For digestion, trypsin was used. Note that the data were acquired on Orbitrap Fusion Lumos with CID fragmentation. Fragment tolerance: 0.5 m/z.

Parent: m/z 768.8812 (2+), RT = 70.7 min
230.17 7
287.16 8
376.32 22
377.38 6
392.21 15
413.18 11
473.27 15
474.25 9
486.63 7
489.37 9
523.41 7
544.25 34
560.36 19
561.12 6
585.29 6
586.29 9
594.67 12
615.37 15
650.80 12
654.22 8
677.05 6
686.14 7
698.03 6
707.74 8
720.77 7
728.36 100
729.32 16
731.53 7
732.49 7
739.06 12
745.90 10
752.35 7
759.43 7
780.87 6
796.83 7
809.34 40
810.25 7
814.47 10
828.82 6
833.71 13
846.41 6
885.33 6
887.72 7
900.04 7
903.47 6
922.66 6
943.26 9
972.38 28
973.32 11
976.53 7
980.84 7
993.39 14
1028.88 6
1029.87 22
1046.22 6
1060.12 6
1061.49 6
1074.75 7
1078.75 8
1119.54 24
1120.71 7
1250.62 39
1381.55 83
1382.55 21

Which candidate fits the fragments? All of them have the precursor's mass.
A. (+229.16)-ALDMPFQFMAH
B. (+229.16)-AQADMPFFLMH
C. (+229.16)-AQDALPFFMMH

C
Number of matched b and y ions: 1 for A, 6 for B and 11 for C.

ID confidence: 99%
Ions assigned:
ion	m/z
y2	287.16
b3	544.25
b4	615.37
b5	728.36
b5 13C	729.32
y6	809.34
y6 13C	810.25
b7	972.38
b7 13C	973.32
y8	993.39
b8	1119.54
b8 13C	1120.71
b9	1250.62
b10	1381.55
b10 13C	1382.55